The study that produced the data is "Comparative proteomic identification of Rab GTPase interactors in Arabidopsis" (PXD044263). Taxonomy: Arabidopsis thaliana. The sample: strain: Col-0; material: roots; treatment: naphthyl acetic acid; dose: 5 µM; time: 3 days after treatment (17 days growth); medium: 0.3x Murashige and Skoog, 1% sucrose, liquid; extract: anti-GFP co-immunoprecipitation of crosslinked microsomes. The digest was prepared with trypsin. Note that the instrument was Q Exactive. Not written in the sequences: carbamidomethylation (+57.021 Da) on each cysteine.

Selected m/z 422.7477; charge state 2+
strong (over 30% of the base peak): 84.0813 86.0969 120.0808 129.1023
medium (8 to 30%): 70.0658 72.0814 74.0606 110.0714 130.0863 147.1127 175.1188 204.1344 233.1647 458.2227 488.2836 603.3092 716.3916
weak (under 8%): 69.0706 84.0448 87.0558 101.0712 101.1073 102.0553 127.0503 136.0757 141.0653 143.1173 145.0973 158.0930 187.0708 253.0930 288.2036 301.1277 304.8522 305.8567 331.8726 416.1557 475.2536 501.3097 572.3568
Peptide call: KLDEALR
Probability: 50%
Close rivals: KIDEALR, 50%
Measured neutral mass: 843.481 Da
What each peak is under the best match: 175.1188 = y_1, 288.2036 = y_2, 488.2836 = y_4, 603.3092 = y_5, 716.3916 = y_6, 158.0930 = y_1-NH3, 101.1073 = a_1, 84.0448 = imm(E-H2O), 84.0813 = imm(K-NH3), 86.0969 = imm(L/I), 102.0553 = imm(E)